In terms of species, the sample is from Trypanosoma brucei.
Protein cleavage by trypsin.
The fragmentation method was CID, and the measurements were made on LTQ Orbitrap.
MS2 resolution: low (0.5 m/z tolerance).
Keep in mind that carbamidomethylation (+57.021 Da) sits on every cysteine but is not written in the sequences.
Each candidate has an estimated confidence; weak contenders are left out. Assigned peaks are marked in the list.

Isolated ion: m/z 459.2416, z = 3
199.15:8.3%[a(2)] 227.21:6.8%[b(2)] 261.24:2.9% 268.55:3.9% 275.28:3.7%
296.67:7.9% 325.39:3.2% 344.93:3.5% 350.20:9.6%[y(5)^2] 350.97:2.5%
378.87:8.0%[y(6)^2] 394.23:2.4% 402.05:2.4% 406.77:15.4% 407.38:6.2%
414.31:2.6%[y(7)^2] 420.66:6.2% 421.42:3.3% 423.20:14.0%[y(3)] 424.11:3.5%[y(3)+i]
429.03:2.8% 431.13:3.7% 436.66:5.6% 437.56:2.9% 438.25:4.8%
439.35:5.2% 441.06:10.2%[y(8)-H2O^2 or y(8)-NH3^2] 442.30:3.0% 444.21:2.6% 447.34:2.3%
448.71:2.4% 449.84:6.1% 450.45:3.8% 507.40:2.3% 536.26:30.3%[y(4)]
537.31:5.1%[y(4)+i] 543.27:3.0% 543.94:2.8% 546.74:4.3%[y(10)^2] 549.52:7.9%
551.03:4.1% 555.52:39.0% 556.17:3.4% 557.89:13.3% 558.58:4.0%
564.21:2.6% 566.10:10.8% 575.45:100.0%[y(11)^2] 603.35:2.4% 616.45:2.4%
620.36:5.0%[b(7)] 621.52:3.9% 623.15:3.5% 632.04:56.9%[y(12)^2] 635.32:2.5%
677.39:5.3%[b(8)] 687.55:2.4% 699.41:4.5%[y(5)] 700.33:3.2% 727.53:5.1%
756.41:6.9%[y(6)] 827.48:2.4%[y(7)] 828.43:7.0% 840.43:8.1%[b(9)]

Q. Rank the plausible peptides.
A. ILGHGAAGYLM(ox)EK
Posterior probability: 99%

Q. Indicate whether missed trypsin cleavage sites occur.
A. No site was missed.

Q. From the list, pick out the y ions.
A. y3, y4, y5, y6, y7, y10, y11 and y12.